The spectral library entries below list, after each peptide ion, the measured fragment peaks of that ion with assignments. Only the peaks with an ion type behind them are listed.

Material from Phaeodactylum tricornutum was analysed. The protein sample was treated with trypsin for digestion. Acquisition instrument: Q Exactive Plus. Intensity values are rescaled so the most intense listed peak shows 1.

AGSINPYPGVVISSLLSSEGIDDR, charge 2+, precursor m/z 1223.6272
BEGIN PEAKS
175.118=0.67 y1
216.096=0.29 b3
254.150=0.29 internal PGV
290.145=0.60 y2
301.185=0.07 a4
311.169=0.12 b4-18
315.165=0.08 internal SIN
325.187=0.08 internal INP
329.184=0.08 b4
353.217=0.19 internal PGVV
375.163=0.25 internal NPY
405.175=0.06 y3
426.199=0.28 b5-17
443.222=0.23 b5
466.302=0.09 internal PGVVI
514.265=0.11 internal PYPGV
523.254=0.20 b6-17
575.279=0.38 y5
685.326=0.12 b7-18
686.313=0.36 b7-17
703.337=0.32 b7
791.351=0.10 y7
872.456=0.07 y17^2
878.376=0.55 y8
956.467=0.07 b10
991.469=0.22 y9
1150.589=0.08 y22-18^2
1191.595=0.09 y11
1192.590=0.12 y11 iso1
1278.614=0.46 y12
1279.614=0.53 y12 iso1
1391.703=0.34 y13
1490.771=0.48 y14
1491.772=0.66 y14 iso1
1646.842=0.08 y16
1743.907=1.00 y17
2004.047=0.18 y19
END PEAKS
Match probability: 0.99

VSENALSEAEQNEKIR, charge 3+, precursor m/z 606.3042
BEGIN PEAKS
158.093=0.32 y1-17
159.112=0.42 a2
169.097=0.26 b2-18
175.119=1.00 y1
187.107=0.37 b2
288.203=0.18 y2
297.118=0.18 internal ENA-18
299.171=0.22 internal NAL
315.129=0.15 internal ENA
331.124=0.27 internal SEN
402.161=0.31 internal SENA
416.299=0.15 y3
494.264=0.14 y8^2
602.299=0.60 y10^2
658.839=0.29 y11^2
659.373=0.31 y5
694.358=0.20 y12^2
787.443=0.28 y6
916.482=0.35 y7
987.524=0.52 y8
1116.569=0.26 y9
1203.600=0.84 y10
1316.670=0.18 y11
END PEAKS
Match probability: 0.99